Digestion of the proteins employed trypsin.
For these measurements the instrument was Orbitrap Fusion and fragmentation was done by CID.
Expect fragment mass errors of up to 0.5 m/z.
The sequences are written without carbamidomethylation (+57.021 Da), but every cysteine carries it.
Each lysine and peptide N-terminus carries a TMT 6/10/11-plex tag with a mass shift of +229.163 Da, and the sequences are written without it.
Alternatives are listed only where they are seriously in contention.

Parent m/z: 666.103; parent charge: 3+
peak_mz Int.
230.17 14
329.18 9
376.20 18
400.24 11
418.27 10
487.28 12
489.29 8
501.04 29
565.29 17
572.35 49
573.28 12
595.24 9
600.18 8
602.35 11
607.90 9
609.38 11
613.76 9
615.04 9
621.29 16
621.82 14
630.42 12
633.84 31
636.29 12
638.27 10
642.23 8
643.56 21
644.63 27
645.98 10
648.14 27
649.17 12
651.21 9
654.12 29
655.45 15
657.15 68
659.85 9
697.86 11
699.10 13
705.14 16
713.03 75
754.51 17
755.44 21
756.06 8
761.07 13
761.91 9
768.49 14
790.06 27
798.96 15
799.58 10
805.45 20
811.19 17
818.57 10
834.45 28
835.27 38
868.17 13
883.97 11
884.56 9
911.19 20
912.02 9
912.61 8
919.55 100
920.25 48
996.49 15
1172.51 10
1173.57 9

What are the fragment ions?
[(376.20, "y1+"), (572.35, "y3+"), (501.04, "y5++"), (565.29, "y6++"), (615.04, "y7++"), (755.44, "y10++"), (798.96, "y11++"), (834.45, "y12++"), (329.18, "b1+"), (400.24, "b2+"), (487.28, "b3+"), (655.45, "b5+"), (768.49, "b6+"), (996.49, "b8+"), (713.03, "b10++"), (811.19, "b12++"), (912.61, "y4-NH3+"), (573.28, "y3+ 13C")]

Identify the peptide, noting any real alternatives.
#1 VASPAIVEAKPVK (secure)